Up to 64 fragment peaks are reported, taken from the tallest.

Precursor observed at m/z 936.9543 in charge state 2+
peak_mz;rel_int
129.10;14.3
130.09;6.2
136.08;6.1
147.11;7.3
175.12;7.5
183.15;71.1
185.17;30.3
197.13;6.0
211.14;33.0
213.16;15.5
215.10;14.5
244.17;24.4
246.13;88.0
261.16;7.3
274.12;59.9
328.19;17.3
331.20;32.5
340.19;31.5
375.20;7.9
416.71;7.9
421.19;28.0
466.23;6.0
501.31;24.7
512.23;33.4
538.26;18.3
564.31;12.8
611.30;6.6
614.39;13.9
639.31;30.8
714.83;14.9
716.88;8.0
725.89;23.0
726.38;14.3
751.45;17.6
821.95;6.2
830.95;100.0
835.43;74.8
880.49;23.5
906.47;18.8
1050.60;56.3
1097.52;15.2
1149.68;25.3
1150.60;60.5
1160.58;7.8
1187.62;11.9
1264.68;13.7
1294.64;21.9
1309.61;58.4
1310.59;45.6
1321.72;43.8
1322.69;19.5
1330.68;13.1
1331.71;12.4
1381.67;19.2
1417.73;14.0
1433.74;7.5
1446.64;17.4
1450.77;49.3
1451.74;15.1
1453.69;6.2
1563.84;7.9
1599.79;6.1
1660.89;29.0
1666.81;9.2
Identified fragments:
147.11,y1 +K
261.16,y2 +N
375.20,y3 +N
538.26,y4 +Y
639.31,y5 +T
835.43,y7 +PV
906.47,y8 +A
1150.60,y10 +PF
1294.64,y12 +GS
1381.67,y13 +S
1599.79,y15 +FA
274.12,b2 +C[Carbamidomethyl]I
421.19,b3 +F
129.10,y1-H2O
130.09,y1-NH3
246.13,a2
136.08,Y immonium
Candidate sequences:
#1 C[Carbamidomethyl]IFASGSPFAPVTYNNK (prob. 99%)
Calculated mass: 1871.8876 Da
Explained intensity: 31%

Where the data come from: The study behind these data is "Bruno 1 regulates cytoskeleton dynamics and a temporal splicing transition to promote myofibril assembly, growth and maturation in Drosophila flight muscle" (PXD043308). The sample originates from Drosophila melanogaster. Conditions of this sample: material: flight muscle. Cleaved with trypsin. Acquisition details: instrument Q Exactive HF, fragmentation HCD.